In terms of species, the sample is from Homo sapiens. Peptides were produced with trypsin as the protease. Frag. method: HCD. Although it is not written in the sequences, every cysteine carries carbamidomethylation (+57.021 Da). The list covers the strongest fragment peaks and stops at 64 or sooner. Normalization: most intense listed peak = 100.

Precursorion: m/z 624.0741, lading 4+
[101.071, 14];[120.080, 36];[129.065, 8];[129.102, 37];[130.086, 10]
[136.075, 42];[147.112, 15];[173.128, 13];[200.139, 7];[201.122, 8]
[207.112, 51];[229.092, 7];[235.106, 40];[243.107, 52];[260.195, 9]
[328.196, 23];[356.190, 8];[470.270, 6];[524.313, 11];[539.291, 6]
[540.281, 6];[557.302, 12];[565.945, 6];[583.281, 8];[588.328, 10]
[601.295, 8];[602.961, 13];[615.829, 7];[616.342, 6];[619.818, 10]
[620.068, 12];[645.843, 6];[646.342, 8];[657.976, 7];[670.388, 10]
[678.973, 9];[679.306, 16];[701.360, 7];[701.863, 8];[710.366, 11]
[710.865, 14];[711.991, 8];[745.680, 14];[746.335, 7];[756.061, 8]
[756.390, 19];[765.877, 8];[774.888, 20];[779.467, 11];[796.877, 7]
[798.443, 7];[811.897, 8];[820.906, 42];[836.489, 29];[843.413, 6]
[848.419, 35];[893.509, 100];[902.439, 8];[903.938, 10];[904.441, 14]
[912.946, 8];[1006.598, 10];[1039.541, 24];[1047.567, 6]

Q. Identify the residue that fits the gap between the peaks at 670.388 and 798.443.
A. gap=128.055; residue=glutamine (Q); residue mass=128.059

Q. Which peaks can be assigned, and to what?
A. {"147.112": "y1 +K", "260.195": "y2 +L", "1047.567": "y9", "588.328": "y10^2 +K", "645.843": "y11^2 +D", "710.366": "y12^2 +E", "774.888": "y13^2 +E", "848.419": "y14^2 +F", "565.945": "y14^3", "229.092": "b2 +NN", "470.270": "b4 +KL", "557.302": "b5 +S", "670.388": "b6 +L", "798.443": "b7 +Q", "129.102": "y1-H2O", "130.086": "y1-NH3", "701.360": "y12-H2O^2", "765.877": "y13-H2O^2", "903.938": "y15-NH3^2", "539.291": "b5-H2O", "619.818": "precursor-NH3^4", "101.071": "Imm-Q", "120.080": "Imm-F", "620.068": "precursor-NH3^4 13C", "646.342": "y11^2 13C", "701.863": "y12-H2O^2 13C", "710.865": "y12^2 13C", "904.441": "y15-NH3^2 13C"}

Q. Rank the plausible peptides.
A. NNKLSLQFEEDKENSSKEILK [confident]